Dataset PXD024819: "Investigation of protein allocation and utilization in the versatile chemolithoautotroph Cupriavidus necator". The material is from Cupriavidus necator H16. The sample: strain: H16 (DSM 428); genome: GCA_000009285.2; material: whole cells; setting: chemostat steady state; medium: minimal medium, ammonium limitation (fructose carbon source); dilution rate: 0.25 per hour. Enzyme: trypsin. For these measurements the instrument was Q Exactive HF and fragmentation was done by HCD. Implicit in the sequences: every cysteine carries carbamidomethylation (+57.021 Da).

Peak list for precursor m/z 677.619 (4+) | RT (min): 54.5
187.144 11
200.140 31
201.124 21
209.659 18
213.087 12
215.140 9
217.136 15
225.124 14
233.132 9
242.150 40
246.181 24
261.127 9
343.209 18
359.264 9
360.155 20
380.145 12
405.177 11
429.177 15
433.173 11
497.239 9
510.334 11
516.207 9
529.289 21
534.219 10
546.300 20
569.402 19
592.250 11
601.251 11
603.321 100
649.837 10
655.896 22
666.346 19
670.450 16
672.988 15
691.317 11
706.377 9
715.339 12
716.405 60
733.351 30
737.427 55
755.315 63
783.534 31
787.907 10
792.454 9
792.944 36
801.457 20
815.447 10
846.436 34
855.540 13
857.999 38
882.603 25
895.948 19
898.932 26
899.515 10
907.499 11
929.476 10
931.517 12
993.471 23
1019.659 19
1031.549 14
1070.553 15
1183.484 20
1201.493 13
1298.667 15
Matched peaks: 246.181 (y2); 359.264 (y3); 569.402 (y5); 670.450 (y6); 783.534 (y7); 882.603 (y8); 1019.659 (y9); 510.334 (y9++); 655.896 (y12++); 737.427 (y13++); 801.457 (y14++); 857.999 (y15++); 931.517 (y16++); 200.140 (b2); 733.351 (b7); 846.436 (b8); 993.471 (b9); 497.239 (b9++); 792.454 (y14-H2O++); 792.944 (y14-NH3++); 899.515 (y16-CH4SO++); 715.339 (b7-H2O); 929.476 (b9-CH4SO); 433.173 (PDGY internal); 534.219 (PDGYT internal)
Candidates:
* AKPDGYTLM[Oxidation]LQYSGFHVITPLLVK, probability 0.99
Modified residues: oxidation on M9 | Formula: C127H199N29O34S | Theoretical neutral mass: 2706.4455 Da | Bond coverage: 14 of 23 | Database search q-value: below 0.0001 | Protein's organism: Cupriavidus necator | Observed mass: 2706.447 Da | Order not shown by the fragments: A1-K2, P3-T7, S13-F15, P20-L21, V23-K24